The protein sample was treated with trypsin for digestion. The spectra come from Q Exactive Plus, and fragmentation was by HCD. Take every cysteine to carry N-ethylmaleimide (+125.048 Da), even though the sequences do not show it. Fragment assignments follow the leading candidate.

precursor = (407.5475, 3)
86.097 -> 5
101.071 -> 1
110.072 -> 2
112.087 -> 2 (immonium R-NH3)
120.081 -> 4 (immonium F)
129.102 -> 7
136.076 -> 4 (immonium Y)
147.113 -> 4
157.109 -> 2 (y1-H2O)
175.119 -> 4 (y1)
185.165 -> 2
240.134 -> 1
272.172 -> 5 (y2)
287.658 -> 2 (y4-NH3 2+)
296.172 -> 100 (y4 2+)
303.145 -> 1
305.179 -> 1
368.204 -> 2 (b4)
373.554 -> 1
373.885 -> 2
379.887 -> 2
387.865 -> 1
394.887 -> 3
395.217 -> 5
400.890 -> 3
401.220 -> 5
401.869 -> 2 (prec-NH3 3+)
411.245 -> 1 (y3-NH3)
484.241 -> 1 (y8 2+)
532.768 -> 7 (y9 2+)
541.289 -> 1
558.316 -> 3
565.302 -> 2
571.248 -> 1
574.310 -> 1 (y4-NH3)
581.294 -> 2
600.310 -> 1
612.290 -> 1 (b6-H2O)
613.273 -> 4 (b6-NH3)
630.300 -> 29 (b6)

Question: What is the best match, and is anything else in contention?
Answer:
  RPGGFDYRPR (confidence 0.99)

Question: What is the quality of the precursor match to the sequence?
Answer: The theoretical m/z is 407.5476, which gives an error of -0.3 ppm.

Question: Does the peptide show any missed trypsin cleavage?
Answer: No.

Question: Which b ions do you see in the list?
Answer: b4 and b6.

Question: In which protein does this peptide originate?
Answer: GH05193p (Ars2-RC, E8NHA7), residues 687 to 696.